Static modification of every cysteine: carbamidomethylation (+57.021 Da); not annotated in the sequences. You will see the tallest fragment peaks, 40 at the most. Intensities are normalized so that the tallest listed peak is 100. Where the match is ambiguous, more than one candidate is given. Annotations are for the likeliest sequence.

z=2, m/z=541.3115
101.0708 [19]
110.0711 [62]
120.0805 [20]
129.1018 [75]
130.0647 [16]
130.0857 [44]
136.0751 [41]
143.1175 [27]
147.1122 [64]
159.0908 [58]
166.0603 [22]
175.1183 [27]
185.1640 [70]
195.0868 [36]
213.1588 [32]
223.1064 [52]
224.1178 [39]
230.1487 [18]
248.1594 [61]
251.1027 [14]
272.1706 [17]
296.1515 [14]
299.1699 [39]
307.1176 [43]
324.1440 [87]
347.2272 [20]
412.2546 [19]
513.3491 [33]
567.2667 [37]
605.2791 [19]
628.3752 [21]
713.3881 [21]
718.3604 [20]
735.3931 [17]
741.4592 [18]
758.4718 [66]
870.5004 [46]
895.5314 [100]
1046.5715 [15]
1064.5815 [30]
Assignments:
mz,ion
147.1122,y1
248.1594,y2
347.2272,y3
758.4718,y7
895.5314,y8
324.1440,b2
735.3931,b6
129.1018,y1-18
130.0857,y1-17
230.1487,y2-18
605.2791,b5-17
718.3604,b6-17
296.1515,a2
185.1640,int LV-28
195.0868,int HG
213.1588,int LV
299.1699,int GLQ
412.2546,int GLQL
101.0708,imm(Q)
110.0711,imm(H)
159.0908,imm(W)
Possible identities:
- WHGLQLVTK (99%)
PTMs: none
Formula: C51H80N14O12
Mass error: +0.4 ppm
Matched intensity: 64%
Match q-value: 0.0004
Neutral mass: 1080.608 Da

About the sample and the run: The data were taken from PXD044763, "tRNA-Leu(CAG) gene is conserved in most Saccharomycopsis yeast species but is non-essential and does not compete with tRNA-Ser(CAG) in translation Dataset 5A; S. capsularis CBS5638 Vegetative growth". Source species: Saccharomycopsis capsularis. Proteins were proteolysed with trypsin. The data come from Q Exactive. Where isotope peaks gave a fragment's charge, it was converted to its singly charged m/z.